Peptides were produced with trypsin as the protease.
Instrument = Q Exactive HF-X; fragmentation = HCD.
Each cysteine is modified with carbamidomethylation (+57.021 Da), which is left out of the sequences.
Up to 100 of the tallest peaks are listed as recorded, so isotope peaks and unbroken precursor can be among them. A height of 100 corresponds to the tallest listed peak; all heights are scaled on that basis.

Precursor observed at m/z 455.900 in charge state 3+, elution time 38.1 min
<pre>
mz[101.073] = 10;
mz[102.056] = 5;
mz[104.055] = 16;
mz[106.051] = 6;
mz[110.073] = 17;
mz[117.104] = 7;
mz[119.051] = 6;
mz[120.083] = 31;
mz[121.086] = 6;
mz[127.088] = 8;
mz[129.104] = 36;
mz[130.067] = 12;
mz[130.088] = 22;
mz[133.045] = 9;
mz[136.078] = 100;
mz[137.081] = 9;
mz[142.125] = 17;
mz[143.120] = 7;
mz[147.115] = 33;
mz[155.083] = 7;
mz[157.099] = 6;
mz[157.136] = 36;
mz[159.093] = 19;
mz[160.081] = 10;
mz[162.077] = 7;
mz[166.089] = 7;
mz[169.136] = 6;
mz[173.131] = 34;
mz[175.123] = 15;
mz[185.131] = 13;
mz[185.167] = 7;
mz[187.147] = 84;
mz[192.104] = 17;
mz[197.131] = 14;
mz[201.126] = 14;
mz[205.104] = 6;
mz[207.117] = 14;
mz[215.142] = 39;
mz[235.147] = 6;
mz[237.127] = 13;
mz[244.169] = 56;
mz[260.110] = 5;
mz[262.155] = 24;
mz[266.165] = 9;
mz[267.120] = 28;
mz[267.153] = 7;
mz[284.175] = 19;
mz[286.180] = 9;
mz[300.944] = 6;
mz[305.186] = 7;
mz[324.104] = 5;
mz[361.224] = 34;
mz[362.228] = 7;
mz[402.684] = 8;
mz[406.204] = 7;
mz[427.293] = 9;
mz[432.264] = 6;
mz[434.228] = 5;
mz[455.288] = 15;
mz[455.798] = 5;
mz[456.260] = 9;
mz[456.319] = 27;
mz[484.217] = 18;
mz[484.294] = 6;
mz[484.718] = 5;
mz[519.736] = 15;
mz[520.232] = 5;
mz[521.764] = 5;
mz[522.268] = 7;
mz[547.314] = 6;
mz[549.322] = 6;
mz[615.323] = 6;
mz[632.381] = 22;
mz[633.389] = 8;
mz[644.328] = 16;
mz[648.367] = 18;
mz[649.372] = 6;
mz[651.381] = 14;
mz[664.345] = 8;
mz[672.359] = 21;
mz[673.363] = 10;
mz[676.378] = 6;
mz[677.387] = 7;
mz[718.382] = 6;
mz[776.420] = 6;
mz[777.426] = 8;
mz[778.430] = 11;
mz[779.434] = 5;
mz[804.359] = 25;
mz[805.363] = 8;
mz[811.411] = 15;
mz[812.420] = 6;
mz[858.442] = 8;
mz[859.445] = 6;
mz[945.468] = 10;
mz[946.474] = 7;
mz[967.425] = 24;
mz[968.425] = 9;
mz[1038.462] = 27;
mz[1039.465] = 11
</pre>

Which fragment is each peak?
147.115 y1 +K, 284.175 y2 +H, 484.294 y4 +SI, 644.328 y5 +C, 804.359 y6 +C, 402.684 y6(2+), 967.425 y7 +Y, 484.217 y7(2+), 1038.462 y8 +A, 519.736 y8(2+), 215.142 b2 +IT, 129.104 y1-H2O, 130.088 y1-NH3, 266.165 y2-H2O, 197.131 b2-H2O, 187.147 a2, 286.180 int TLA, 110.073 Imm-H, 133.045 Imm-C(cam), 136.078 Imm-Y, 137.081 Imm-Y iso1, 484.718 y7(2+) iso1, 805.363 y6 iso1, 968.425 y7 iso1, 1039.465 y8 iso1

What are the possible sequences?
1) ITLAYCCSIHK, 99%

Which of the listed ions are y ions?
y1, y2, y4, y5, y6, y7 and y8.

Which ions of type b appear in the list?
b2.

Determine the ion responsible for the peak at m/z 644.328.
m/z 644.328 is labelled y5, which refers to the last 5 residues (CSIHK), charge 1+.

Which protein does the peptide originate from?
ATP-dependent RecD2 DNA helicase (recD2, A0AAW8RB25, Carnobacterium divergens), residues 678 to 688; number of other genes with the same peptide: 1.